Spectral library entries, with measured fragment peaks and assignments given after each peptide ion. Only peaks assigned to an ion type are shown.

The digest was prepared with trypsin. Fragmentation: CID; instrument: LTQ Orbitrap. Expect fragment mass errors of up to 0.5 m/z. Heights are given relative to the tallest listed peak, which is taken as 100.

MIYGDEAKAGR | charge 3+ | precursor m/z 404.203
217.09 16 a2
483.71 100 y9++
540.27 16 y10++
How sure: 99%

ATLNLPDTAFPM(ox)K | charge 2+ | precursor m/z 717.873
268.03 14 b3-H2O
382.16 6 b4-H2O
391.24 60 y3
399.75 13 b4
495.03 56 b5-H2O
512.81 35 b5
513.67 8 b5 M+1
538.02 26 y4
575.10 22 y10++
709.03 65 prec-H2O++
879.30 12 b9-H2O
904.25 12 y8-H2O
922.13 100 y8
1044.20 31 b10
1045.22 15 b10 M+1
How sure: 99%

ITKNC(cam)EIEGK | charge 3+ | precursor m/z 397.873
204.13 5 y2
214.98 4 b2
373.69 7 b6++
446.15 4 y4
489.38 39 y8++
539.92 100 y9++
849.32 2 y7
How sure: 99%